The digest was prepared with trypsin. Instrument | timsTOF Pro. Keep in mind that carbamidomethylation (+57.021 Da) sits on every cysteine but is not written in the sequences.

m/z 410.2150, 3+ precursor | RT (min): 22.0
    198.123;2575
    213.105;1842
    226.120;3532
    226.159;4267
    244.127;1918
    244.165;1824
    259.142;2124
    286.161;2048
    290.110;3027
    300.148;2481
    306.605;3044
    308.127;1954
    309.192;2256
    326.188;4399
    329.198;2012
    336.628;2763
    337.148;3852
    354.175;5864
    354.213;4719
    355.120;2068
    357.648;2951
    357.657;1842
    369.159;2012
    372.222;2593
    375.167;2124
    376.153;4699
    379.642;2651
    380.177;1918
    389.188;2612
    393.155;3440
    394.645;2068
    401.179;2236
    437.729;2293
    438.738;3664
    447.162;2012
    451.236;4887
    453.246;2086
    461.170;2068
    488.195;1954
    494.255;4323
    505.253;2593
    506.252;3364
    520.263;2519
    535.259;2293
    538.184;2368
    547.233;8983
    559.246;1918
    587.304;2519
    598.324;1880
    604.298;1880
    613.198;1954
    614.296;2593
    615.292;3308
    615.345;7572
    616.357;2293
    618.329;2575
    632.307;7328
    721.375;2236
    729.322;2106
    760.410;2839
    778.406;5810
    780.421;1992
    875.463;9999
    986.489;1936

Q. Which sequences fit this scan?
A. PGAQPYDKQPK, probability 0.99

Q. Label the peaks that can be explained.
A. 244.165 -> y2, 372.222 -> y3, 615.345 -> y5, 778.406 -> y6, 875.463 -> y7, 226.120 -> b3, 354.175 -> b4, 451.236 -> b5, 614.296 -> b6, 729.322 -> b7, 354.213 -> y3-H2O, 598.324 -> y5-NH3, 760.410 -> y6-H2O, 986.489 -> y8-NH3, 337.148 -> b4-NH3, 198.123 -> a3, 376.153 -> PYD internal, 632.307 -> PYDKQ internal

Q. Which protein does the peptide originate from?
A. glutamate dehydrogenase [NAD(P)(+)] (EDS130_LOCUS8213, A0A813XEH8, Adineta ricciae), residues 342 to 352.